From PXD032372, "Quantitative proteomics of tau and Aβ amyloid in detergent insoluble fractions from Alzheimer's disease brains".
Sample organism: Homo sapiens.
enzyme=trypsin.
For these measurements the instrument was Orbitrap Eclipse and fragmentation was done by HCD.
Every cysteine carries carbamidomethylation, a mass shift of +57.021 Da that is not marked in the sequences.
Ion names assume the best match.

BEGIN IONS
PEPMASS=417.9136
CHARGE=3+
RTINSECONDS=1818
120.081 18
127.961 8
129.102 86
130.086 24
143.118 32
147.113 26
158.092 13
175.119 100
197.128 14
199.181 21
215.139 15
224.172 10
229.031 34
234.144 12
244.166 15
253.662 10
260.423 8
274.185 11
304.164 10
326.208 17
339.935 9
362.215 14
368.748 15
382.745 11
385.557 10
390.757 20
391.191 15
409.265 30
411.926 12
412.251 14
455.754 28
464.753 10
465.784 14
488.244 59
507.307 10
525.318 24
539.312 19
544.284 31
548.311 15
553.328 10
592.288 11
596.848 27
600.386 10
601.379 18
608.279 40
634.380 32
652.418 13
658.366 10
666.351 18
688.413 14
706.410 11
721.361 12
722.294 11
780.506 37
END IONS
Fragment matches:
  175.12 y1
  304.16 y2
  391.19 y3
  488.24 y4
  548.31 y9^2+
  326.21 b5^2+
  382.75 b6^2+
  539.31 b9^2+
  158.09 y1-NH3
  409.27 b3-NH3
  253.66 b4-NH3^2+
  634.38 b5-NH3
  465.78 b8-H2O^2+
Match: RRLPQLPSER
Certainty: almost certain
Modified residues: none
Theoretical neutral mass: 1250.7208 Da
Mass error: -1.4 ppm
Backbone bonds with an ion: 6 of 9
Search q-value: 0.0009
Taxon: Homo sapiens
Measured neutral mass: 1250.719 Da
Residues whose order the peaks leave open: R2-Q5